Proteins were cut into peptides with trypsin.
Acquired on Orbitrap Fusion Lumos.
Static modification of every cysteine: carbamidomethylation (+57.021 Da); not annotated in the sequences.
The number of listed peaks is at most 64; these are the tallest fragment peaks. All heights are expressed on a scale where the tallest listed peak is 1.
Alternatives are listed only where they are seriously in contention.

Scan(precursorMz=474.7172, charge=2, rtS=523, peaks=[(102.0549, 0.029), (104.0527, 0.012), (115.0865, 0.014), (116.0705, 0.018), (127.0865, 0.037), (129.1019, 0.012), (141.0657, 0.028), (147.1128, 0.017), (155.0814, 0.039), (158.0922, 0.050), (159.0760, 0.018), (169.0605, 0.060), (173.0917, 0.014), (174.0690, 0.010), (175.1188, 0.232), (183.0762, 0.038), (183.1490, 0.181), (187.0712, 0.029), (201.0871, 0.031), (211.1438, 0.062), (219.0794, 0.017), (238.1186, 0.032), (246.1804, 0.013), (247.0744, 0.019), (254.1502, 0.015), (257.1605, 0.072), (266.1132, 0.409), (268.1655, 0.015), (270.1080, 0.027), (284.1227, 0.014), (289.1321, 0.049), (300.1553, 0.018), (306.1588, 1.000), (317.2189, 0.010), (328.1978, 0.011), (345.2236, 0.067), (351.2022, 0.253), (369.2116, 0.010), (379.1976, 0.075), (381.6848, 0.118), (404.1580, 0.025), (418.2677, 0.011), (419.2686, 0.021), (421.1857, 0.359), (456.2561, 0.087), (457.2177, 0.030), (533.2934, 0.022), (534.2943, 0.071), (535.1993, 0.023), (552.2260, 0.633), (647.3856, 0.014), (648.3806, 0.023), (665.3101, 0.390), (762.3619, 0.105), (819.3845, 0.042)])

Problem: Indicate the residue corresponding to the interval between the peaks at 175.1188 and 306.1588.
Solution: The two peaks differ by 131.0400; this matches methionine (M), residue mass 131.0405.

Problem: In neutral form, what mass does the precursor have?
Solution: 947.420 Da = 2 × (m/z − 1.00728).

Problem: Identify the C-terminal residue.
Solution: Residue: arginine (R).

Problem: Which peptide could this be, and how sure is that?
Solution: EGPLMDMR 99%

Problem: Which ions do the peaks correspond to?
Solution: 102.0549 = a1+, 104.0527 = imm. M, 127.0865 = GP-CO internal, 155.0814 = GP internal, 158.0922 = y1-NH3+, 159.0760 = a2+, 169.0605 = b2-H2O+, 175.1188 = y1+, 183.1490 = PL-CO internal, 187.0712 = b2+, 211.1438 = PL internal, 219.0794 = MD-CO internal, 247.0744 = MD internal, 266.1132 = b3-H2O+, 268.1655 = GPL internal, 284.1227 = b3+, 289.1321 = y2-NH3+, 306.1588 = y2+, 379.1976 = b4-H2O+, 381.6848 = y6++, 404.1580 = y3-NH3+, 421.1857 = y3+, 535.1993 = y4-NH3+, 552.2260 = y4+, 665.3101 = y5+, 762.3619 = y6+, 819.3845 = y7+

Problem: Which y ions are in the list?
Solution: y1, y2, y3, y4, y5, y6 and y7.

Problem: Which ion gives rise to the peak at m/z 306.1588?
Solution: m/z 306.1588, ion y2+, the last 2 residues (MR), charge 1+.

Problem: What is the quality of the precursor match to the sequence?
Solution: With a calculated m/z of 474.7175, the error comes to -0.7 ppm.